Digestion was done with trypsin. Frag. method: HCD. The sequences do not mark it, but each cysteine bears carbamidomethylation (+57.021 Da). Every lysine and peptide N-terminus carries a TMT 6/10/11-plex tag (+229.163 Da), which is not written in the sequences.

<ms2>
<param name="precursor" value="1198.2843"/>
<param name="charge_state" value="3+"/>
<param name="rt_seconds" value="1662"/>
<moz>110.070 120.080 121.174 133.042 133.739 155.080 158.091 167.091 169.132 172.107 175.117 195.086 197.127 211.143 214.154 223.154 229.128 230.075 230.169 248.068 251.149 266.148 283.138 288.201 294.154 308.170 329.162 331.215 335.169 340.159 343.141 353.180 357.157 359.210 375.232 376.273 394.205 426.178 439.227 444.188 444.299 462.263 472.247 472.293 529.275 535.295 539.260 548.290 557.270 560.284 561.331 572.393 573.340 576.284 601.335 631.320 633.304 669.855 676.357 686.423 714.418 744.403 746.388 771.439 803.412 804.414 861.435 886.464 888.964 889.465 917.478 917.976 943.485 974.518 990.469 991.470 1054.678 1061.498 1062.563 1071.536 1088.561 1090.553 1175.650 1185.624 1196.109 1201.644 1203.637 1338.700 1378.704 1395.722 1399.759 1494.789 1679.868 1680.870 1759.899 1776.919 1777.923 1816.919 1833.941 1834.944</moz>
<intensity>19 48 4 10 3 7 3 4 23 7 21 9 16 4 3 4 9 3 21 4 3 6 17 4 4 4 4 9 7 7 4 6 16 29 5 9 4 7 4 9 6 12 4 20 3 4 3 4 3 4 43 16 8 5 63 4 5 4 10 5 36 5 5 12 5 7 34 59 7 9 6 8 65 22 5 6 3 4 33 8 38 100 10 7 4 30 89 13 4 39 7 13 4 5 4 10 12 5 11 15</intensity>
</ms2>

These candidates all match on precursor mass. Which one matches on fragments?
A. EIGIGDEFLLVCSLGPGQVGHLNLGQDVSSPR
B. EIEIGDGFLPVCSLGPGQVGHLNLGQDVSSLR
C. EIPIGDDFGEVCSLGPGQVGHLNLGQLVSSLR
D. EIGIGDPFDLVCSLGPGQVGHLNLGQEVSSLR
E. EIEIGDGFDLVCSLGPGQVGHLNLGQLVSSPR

Answer: B
Matched b and y ion counts: 7 for A, 32 for B, 7 for C, 7 for D and 12 for E.

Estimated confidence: firm, 99%
Peak labels: b8 1090.553, b9 1203.637, b7 943.485, b3 601.335, b6 886.464, imm(F) 120.080, y5 561.331, y13 1395.722, y10 1088.561, b4 714.418, y8 861.435, a8 1062.563, y11 1201.644, b1 359.210, internal PV-28 169.132, y9 974.518, intact tag 230.169, y1 175.117, b2 472.293, imm(H) 110.070, internal PGQ 283.138, internal PV 197.127, internal PVC 357.157, y18 M+1 1834.944, y14 1494.789, y12 1338.700, b5 771.439, y17 M+1 1777.923, y4 462.263, y18 1833.941, y6 676.357, y17 1776.919, imm(C(cam)) 133.042, internal GH 195.086, y17^2 M+1 889.465, a1 331.215, internal PVCS 444.188, y10-17 1071.536, y18^2 M+1 917.976, a3 573.340, internal GPGQ 340.159, y17^2 888.964, b9-18 1185.624, b11 1399.759, internal GP 155.080, y7 804.414, a2 444.299, y18^2 917.478, a4 686.423, internal PGQVGH 576.284, b15 1816.919, y3 375.232, y16 M+1 1680.870, y15-17^2 803.412, y12^2 669.855, y13-17 1378.704, internal CS 248.068, internal VGH 294.154, y16 1679.868, b14 1759.899, internal GH-28 167.091, internal HL-28 223.154, internal PGQVG 439.227, internal LP 211.143, internal GHL 308.170, y2 288.201, internal GDG 230.075, internal HL 251.149, y1-17 158.091, internal PVCSL 557.270